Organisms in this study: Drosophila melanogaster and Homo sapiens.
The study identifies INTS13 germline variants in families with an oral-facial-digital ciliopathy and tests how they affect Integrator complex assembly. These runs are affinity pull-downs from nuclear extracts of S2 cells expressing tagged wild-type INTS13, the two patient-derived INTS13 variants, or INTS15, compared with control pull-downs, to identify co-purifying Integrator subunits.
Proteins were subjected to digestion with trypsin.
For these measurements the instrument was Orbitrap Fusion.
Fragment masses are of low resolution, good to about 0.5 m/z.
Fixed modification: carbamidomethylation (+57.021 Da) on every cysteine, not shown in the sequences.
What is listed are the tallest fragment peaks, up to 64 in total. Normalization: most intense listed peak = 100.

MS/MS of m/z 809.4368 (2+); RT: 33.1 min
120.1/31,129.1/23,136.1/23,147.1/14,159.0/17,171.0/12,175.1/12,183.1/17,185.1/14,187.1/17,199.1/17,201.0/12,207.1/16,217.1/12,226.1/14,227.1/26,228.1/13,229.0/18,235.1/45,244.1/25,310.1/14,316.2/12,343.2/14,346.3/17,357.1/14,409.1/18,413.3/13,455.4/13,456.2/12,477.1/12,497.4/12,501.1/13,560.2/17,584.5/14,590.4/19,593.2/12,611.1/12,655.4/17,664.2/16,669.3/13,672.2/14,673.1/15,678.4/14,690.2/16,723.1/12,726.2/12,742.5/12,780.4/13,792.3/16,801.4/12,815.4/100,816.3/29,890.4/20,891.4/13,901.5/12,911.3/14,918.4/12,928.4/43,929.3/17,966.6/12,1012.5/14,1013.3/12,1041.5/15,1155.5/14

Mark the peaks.
147.1 → y(1) +K
346.3 → y(3) +AQ
477.1 → y(4) +M
590.4 → y(5) +L
815.4 → y(7) +PQ
928.4 → y(8) +L
1041.5 → y(9) +L
1155.5 → y(10) +N
235.1 → b(2) +SF
690.2 → b(6)
129.1 → y(1)-H2O
217.1 → b(2)-H2O
316.2 → b(3)-H2O
560.2 → b(5)-NH3
672.2 → b(6)-H2O
207.1 → a(2)
120.1 → imm. F
816.3 → y(7) M+1
929.3 → y(8) M+1

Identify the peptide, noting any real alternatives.
SFVENLLPQLMAQK, secure